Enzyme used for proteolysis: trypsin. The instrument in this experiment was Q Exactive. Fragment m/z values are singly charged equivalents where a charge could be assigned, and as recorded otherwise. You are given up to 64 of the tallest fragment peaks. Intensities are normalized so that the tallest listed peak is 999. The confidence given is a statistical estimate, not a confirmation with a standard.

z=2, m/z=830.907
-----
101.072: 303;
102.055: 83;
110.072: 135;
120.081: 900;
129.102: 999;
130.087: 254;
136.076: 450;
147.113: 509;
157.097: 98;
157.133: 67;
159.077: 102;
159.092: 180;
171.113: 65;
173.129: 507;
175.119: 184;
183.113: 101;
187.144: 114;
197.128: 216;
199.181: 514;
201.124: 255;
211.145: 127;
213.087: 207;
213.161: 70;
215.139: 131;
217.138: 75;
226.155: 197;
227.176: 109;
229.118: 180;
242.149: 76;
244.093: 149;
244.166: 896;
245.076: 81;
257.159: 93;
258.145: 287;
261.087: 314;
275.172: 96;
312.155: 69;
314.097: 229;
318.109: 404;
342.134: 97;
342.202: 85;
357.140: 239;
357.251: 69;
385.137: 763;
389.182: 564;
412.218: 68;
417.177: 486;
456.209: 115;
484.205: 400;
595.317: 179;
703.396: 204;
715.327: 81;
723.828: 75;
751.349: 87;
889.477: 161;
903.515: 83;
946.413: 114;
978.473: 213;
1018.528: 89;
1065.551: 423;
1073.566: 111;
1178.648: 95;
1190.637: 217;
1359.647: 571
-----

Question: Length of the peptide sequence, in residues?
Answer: Number of residues: 14.

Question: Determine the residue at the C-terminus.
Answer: K (lysine).

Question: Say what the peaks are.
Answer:
m/z 129.102: y1-H2O
m/z 1359.647: y11
m/z 147.113: y1
m/z 101.072: immonium Q
m/z 258.145: y2-NH3
m/z 130.087: y1-NH3
m/z 197.128: b2-H2O
m/z 703.396: y6
m/z 159.092: immonium W
m/z 889.477: y7
m/z 215.139: b2
m/z 187.144: a2
m/z 275.172: y2
m/z 257.159: y2-H2O
m/z 1018.528: y8
m/z 102.055: immonium E
m/z 715.327: y12-NH3^2
m/z 723.828: y12^2

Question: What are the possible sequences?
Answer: LTSPDEEWSDLIQK
P(correct): 99%
Also possible: -

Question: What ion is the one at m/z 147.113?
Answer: It is y1 at m/z 147.113: the last residue (K), charge 1+.

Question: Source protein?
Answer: Uncharacterized protein (Tb09.160.1610, Q38FM9), residues 408 to 421.

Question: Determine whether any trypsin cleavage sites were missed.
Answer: There are none.

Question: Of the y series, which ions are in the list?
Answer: y1, y2, y6, y7, y8, y11 and y12.